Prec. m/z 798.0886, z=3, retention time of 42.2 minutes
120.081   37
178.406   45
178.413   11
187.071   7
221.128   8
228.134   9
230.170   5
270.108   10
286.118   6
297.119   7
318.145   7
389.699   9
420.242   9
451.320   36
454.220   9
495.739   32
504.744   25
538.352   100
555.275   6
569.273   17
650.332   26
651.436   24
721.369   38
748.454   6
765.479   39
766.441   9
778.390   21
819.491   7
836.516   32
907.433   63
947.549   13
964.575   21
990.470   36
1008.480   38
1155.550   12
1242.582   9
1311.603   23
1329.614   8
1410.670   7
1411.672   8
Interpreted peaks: 120.081: immonium F | 187.071: int. GE | 228.134: int. VQ | 420.242: b1 | 451.320: y1 | 538.352: y2 | 650.332: b3 | 651.436: y3 | 721.369: b4 | 748.454: y4-NH3 | 765.479: y4 | 778.390: b5 | 819.491: y5-NH3 | 836.516: y5 | 907.433: b6 | 947.549: y6-NH3 | 964.575: y6 | 990.470: b7-H2O | 1008.480: b7 | 1155.550: b8 | 1242.582: b9 | 1311.603: b10-H2O | 1329.614: b10 | 1410.670: b11-H2O | 1411.672: b11-H2O+i
Top candidate: [TMTpro]-DTEAGETFSSVQANLSK[TMTpro]
Confidence: very high, 99%
PTMs: a TMTpro tag on the N-terminus and a TMTpro tag on K17 | Elemental formula: C90[13C]14H168N22[15N]4O37 | Mass error: +1.0 ppm | Explained intensity: 75% | Backbone bonds with an ion: 15 of 16 | From protein: Replication factor C subunit 1 (RFC1, P35251) | Organism: Homo sapiens | Neutral mass: 2391.244 Da | Residues whose order the peaks leave open: T2-E3

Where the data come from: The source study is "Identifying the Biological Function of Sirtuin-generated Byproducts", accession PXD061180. The sample under study is from Homo sapiens. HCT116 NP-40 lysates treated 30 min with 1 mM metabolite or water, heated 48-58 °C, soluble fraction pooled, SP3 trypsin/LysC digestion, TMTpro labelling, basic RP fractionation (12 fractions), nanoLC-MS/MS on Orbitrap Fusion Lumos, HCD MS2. The sample: strain: HCT116; material: cell lysate; extract: soluble fraction after 48-58 °C heat gradient; multiplexed treatments: water control, O-acetyl-ADP-ribose, ADP-ribose, nicotinamide, NAD, AMP (1 mM each). Proteins were proteolysed with trypsin. Mass spectrometer: Orbitrap Fusion Lumos. Fragmentation method: HCD.